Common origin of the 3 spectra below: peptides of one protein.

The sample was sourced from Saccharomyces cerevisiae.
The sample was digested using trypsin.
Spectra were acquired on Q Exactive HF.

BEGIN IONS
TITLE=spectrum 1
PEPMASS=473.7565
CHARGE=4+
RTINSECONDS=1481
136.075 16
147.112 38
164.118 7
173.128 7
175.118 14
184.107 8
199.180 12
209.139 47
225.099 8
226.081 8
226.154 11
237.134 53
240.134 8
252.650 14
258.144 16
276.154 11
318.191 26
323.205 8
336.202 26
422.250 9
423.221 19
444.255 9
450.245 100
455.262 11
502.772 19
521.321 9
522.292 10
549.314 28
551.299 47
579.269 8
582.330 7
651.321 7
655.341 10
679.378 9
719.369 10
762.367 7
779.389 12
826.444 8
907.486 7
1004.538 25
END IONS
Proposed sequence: HVVNVQNPPKQEVFEK (confidence 0.99)
Peak assignments:
y1+ 147.112
a2+ 209.139
internal PK 226.154
b2+ 237.134
y2-H2O+ 258.144
y2+ 276.154
b3-H2O+ 318.191
internal PPK 323.205
b3+ 336.202
a4+ 422.250
y3+ 423.221
b4+ 450.245
y8++ 502.772
a5+ 521.321
y4+ 522.292
b5+ 549.314
y9++ 551.299
internal PPKQEV 679.378
y6-NH3+ 762.367
y6+ 779.389
y7+ 907.486
y8+ 1004.538

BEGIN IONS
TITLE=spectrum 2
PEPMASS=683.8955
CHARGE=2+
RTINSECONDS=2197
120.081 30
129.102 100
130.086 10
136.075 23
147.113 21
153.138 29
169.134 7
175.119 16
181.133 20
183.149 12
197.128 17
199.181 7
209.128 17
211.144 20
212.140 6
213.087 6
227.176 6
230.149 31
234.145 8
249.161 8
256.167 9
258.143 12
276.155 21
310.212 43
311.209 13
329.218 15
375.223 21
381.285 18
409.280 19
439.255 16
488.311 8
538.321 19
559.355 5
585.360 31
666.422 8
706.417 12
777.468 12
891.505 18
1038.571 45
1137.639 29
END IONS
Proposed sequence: TKVFNAFSILAR (confidence 0.99)
Peak assignments:
immonium F 120.081
y1+ 175.119
b2-H2O+ 212.140
b2+ 230.149
b3-H2O+ 311.209
b3+ 329.218
y5+ 559.355
y6+ 706.417
y8+ 891.505
y9+ 1038.571
y10+ 1137.639

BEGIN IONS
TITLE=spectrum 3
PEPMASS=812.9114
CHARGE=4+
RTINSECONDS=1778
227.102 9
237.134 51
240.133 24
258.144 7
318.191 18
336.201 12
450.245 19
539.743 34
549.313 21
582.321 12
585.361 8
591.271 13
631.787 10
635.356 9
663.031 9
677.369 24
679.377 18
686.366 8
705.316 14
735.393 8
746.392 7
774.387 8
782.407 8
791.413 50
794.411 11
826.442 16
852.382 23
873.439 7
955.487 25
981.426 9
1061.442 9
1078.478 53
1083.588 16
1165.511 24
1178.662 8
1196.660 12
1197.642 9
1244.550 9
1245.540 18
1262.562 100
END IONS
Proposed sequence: HVVNVQNPPKQEVFEKIPSPEFNSNNEK (confidence 0.99)
Peak assignments:
internal PE 227.102
b2+ 237.134
y2-H2O+ 258.144
b3-H2O+ 318.191
b3+ 336.201
b4+ 450.245
y9++ 539.743
b5+ 549.313
internal PKQEV 582.321
y5+ 591.271
y11++ 631.787
b17+++ 663.031
b6+ 677.369
internal PPKQEV 679.377
y6+ 705.316
b13++ 735.393
b7-NH3+ 774.387
b7+ 791.413
y7+ 852.382
y8+ 981.426
y9-NH3+ 1061.442
y9+ 1078.478
y10+ 1165.511
y11-H2O+ 1244.550
y11-NH3+ 1245.540
y11+ 1262.562

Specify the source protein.
Increased sodium tolerance protein 2 (IST2, P38250).

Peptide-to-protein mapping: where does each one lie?
TKVFNAFSILAR (334-345), HVVNVQNPPKQEVFEK (603-618), HVVNVQNPPKQEVFEKIPSPEFNSNNEK (603-630).

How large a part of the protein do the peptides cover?
Coverage: 40 of 946 residues, 4%.